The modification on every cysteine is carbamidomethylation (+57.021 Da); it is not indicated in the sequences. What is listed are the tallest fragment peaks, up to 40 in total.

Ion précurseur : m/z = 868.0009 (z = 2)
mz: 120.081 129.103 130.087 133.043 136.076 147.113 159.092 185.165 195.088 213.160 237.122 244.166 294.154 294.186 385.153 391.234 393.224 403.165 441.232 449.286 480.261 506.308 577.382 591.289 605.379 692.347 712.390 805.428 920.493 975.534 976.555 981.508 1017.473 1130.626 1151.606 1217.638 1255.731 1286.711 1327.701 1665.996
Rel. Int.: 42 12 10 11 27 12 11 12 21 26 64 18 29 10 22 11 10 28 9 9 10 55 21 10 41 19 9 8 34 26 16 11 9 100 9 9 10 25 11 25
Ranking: {"VLVHGVPLPTIEWFK": "99%"}
Modifications: none
Molecular formula: C86H131N19O19
Explained intensity: 63%
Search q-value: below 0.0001
Assigned peaks:
147.113: y1 +K
294.186: y2 +F
480.261: y3 +W
920.493: y7
1130.626: y9 +PL
1286.711: y11 +GV
712.390: y12(2+) +H
213.160: b2 +VL
449.286: b4 +VH
506.308: b5 +G
605.379: b6 +V
1255.731: b12
129.103: y1-H2O
130.087: y1-NH3
591.289: y4-H2O
805.428: y6-H2O
185.165: a2
577.382: a6
195.088: int. HG
294.154: int. VHG
393.224: int. VHGV
441.232: int. PTIE
120.081: immonium F
159.092: immonium W

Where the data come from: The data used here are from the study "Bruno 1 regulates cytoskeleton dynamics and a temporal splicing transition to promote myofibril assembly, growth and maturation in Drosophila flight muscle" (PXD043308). Organism(s): Drosophila melanogaster. Conditions of this sample: material: flight muscle. Proteolysis: trypsin. Acquired on Q Exactive HF with HCD.